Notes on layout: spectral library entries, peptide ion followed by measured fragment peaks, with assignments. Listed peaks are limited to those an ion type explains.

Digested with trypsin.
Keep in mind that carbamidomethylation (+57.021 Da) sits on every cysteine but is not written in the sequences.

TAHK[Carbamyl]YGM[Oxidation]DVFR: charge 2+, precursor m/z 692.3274
120.080 8 imm(F)
136.076 7 imm(Y)
145.097 14 a2
155.081 6 b2-H2O
158.093 4 y1-NH3
175.119 25 y1
282.155 5 a3
292.141 28 b3-H2O
305.161 8 y2-NH3
310.151 60 b3
421.256 35 y3
464.223 5 b4-NH3
481.254 9 b4
536.287 7 y4
574.288 10 y9-CH4SO^2+
597.768 8 y9-NH3^2+
606.289 13 y9^2+
676.338 37 y6-CH4SO
740.339 24 y6
839.404 100 y7-CH4SO
903.402 53 y7
1010.506 16 y8-CH4SO
1057.487 12 y8-NH3
1074.520 7 y8
Probability: 90%